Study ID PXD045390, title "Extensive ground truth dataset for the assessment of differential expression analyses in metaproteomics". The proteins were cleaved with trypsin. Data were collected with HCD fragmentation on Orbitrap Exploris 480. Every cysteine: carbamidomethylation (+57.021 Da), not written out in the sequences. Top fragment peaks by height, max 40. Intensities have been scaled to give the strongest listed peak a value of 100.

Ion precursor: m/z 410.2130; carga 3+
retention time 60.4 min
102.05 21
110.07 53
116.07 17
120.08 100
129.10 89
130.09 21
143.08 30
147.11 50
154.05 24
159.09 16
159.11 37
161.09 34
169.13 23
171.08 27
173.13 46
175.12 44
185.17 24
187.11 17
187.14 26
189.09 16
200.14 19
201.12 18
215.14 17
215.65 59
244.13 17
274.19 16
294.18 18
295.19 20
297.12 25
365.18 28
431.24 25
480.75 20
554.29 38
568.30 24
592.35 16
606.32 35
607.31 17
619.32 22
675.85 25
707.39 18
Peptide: SM[+15.9949]EALIHHFK
Estimated probability: 0.90
Not ruled out: none found
Molecular formula: C55H85N15O15S
Share of listed intensity explained: 36%
Cleavages seen: 4 of 9
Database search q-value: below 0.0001
Neutral mass: 1227.617 Da
Stretches of unproven order: S1-I6
Marked peaks: immonium E at 102.05 | immonium H at 110.07 | immonium F at 120.08 | y1-H2O at 129.10 | y1-NH3 at 130.09 | y1 at 147.11 | b2-CH4SO at 171.08 | y2 at 294.18 | y3 at 431.24 | y4 at 568.30